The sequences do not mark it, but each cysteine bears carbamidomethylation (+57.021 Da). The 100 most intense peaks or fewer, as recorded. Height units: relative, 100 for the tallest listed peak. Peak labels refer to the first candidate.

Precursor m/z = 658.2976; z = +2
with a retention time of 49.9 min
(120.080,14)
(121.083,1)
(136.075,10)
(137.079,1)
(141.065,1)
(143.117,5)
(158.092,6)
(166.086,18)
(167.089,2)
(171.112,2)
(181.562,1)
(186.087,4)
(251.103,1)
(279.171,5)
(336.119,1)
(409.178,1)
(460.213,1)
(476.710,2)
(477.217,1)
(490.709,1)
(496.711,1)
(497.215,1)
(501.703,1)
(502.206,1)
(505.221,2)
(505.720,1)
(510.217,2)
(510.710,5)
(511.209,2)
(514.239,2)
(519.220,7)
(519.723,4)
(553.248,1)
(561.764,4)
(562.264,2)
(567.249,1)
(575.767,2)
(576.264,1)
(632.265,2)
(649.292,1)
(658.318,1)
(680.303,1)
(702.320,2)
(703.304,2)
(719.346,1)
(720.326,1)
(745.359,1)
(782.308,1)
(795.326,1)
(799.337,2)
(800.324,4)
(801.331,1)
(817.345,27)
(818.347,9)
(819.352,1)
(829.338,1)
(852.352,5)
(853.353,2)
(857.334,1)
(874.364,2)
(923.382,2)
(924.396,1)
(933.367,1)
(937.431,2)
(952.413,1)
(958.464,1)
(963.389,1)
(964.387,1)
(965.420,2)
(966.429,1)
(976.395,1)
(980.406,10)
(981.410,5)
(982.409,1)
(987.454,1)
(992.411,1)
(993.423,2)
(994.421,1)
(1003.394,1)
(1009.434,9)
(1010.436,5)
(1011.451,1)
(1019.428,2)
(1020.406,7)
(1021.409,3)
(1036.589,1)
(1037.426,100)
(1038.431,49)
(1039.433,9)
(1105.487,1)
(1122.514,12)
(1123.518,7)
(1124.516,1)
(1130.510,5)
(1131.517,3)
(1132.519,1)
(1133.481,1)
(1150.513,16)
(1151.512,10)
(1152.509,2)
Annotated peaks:
166.086: y1 +F
279.171: y2 +I
958.464: y8
1130.510: y10 +GD
186.087: b2 +NA
514.239: b5 +GDR
702.320: b7 +ST
817.345: b8 +D
409.178: b8 2+
980.406: b9 +Y
490.709: b9 2+
1037.426: b10 +G
519.220: b10 2+
1150.513: b11 +I
575.767: b11 2+
799.337: b8-H2O
800.324: b8-NH3
963.389: b9-NH3
1019.428: b10-H2O
1020.406: b10-NH3
510.217: b10-H2O 2+
510.710: b10-NH3 2+
1133.481: b11-NH3
567.249: b11-NH3 2+
158.092: a2
952.413: a9
1009.434: a10
1122.514: a11
649.292: precursor-H2O 2+
143.117: int GI-CO
171.112: int GI
336.119: int DYG
460.213: int DRST
120.080: imm. F
136.075: imm. Y
121.083: imm. F isotope
137.079: imm. Y isotope
167.089: y1 isotope
511.209: b10-NH3 2+ isotope
519.723: b10 2+ isotope
576.264: b11 2+ isotope
801.331: b8-NH3 isotope
818.347: b8 isotope
819.352: b8 2nd isotope
964.387: b9-NH3 isotope
981.410: b9 isotope
982.409: b9 2nd isotope
1010.436: a10 isotope
1021.409: b10-NH3 isotope
1038.431: b10 isotope
1039.433: b10 2nd isotope
1123.518: a11 isotope
1124.516: a11 2nd isotope
1131.517: y10 isotope
1132.519: y10 2nd isotope
1151.512: b11 isotope
1152.509: b11 2nd isotope
Sequence: NAGDRSTDYGIF (very high)
Chemical formula: C56H82N16O21
Theoretical neutral mass: 1314.5840 Da
Precursor error: -2.6 ppm
Intensity explained: 86%
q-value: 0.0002
Protein's organism: Homo sapiens
Measured neutral mass: 1314.581 Da
Order taken from the database: N1-A2, G3-D4, S6-T7

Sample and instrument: Sample origin: Homo sapiens. The peptides were analyzed without enzymatic digestion. Instrument = Orbitrap Eclipse; fragmentation = HCD.